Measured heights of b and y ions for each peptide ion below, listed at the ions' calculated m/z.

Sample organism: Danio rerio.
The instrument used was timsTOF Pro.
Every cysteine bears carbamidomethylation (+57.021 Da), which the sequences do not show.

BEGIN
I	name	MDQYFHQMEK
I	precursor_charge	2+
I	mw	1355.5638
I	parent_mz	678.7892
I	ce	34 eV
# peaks
mz:276.155 ab:41 [y2+]
mz:375.133 ab:100 [b3+]
mz:407.196 ab:29 [y3+]
mz:535.254 ab:69 [y4+]
mz:538.197 ab:34 [b4+]
mz:672.313 ab:88 [y5+]
mz:685.265 ab:6 [b5+]
mz:819.382 ab:55 [y6+]
mz:822.324 ab:26 [b6+]
mz:950.383 ab:23 [b7+]
mz:982.445 ab:26 [y7+]
mz:1081.423 ab:14 [b8+]
mz:1110.504 ab:13 [y8+]
mz:1210.466 ab:13 [b9+]
mz:1225.531 ab:25 [y9+]
END

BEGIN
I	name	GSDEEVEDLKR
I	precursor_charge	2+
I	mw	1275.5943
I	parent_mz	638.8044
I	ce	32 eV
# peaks
mz:389.130 ab:100 [b4+]
mz:416.298 ab:47 [y3+]
mz:518.173 ab:11 [b5+]
mz:531.325 ab:96 [y4+]
mz:617.241 ab:62 [b6+]
mz:660.367 ab:78 [y5+]
mz:746.284 ab:10 [b7+]
mz:759.436 ab:84 [y6+]
mz:861.311 ab:12 [b8+]
mz:888.479 ab:57 [y7+]
mz:974.395 ab:29 [b9+]
mz:1017.521 ab:31 [y8+]
mz:1132.548 ab:11 [y9+]
END

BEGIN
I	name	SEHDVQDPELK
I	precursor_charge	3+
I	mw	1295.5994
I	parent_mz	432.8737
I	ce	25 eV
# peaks
mz:260.197 ab:44 [y2+]
mz:284.622 ab:48 [b5++]
mz:354.141 ab:46 [b3+]
mz:365.193 ab:49 [y6++]
mz:389.239 ab:46 [y3+]
mz:469.168 ab:98 [b4+]
mz:486.292 ab:100 [y4+]
mz:568.236 ab:37 [b5+]
mz:601.319 ab:42 [y5+]
mz:696.295 ab:22 [b6+]
END

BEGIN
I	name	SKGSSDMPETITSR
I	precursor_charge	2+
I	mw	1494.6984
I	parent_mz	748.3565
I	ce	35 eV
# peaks
mz:216.134 ab:51 [b2+]
mz:273.156 ab:27 [b3+]
mz:360.188 ab:23 [b4+]
mz:363.199 ab:100 [y3+]
mz:447.220 ab:33 [b5+]
mz:476.283 ab:35 [y4+]
mz:562.247 ab:47 [b6+]
mz:577.330 ab:64 [y5+]
mz:693.287 ab:82 [b7+]
mz:706.373 ab:22 [y6+]
mz:803.426 ab:98 [y7+]
mz:919.383 ab:26 [b9+]
mz:934.466 ab:57 [y8+]
mz:1020.430 ab:41 [b10+]
mz:1049.493 ab:9 [y9+]
mz:1133.514 ab:41 [b11+]
mz:1136.525 ab:42 [y10+]
mz:1280.579 ab:61 [y12+]
END

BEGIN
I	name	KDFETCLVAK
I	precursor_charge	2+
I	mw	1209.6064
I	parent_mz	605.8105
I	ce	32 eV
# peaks
mz:218.150 ab:100 [y2+]
mz:244.129 ab:43 [b2+]
mz:317.218 ab:55 [y3+]
mz:391.198 ab:30 [b3+]
mz:430.302 ab:62 [y4+]
mz:520.240 ab:29 [b4+]
mz:590.333 ab:44 [y5+]
mz:621.288 ab:62 [b5+]
mz:691.381 ab:55 [y6+]
mz:781.319 ab:26 [b6+]
mz:820.423 ab:61 [y7+]
mz:894.403 ab:80 [b7+]
mz:967.492 ab:29 [y8+]
mz:993.471 ab:13 [b8+]
mz:1064.508 ab:44 [b9+]
mz:1082.519 ab:54 [y9+]
END